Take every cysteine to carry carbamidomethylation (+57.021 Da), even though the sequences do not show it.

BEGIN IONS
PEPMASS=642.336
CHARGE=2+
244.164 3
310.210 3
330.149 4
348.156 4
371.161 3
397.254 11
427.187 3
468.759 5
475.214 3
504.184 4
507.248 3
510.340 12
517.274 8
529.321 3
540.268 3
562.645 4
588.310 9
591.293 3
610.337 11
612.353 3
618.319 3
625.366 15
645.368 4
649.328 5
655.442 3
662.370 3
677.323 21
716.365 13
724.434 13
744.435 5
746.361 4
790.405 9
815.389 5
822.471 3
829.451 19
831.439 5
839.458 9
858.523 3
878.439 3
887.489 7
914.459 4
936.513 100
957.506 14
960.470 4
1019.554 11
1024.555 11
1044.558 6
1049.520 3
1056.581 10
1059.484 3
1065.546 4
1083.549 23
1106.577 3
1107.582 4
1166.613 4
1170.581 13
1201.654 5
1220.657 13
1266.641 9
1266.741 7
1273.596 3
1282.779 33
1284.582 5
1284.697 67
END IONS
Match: ISM(+15.99)PDVDLHIK
Reliability: tentative, 50%
Runners-up: ISM(+15.99)PDVDLHLK (tentative, 50%)
Measured neutral mass: 1282.657 Da
Ion assignments (first sequence): b3-18 at 330.149, b3 at 348.156, y3 at 397.254, y8^2 at 468.759, y4 at 510.340, int PDVDL at 540.268, prec-64^2 at 610.337, y5 at 625.366, int PDVDLH at 677.323, y6 at 724.434, y7 at 839.458, y8 at 936.513, y9-64 at 1019.554, y9-18 at 1065.546, y9 at 1083.549, y10-64 at 1106.577, y10-64+i at 1107.582, y10 at 1170.581

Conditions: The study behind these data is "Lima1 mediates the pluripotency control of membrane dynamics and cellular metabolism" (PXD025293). The sample is from Mus musculus. Sample details: treatment: proximity-dependent biotinylation of Lima1 interactors; extract: anti-biotin antibody enrichment of biotinylated peptides. The protease used was trypsin. For these measurements the instrument was timsTOF Pro. Multiply charged fragments may be listed at their singly charged m/z, since the data were charge-deconvoluted.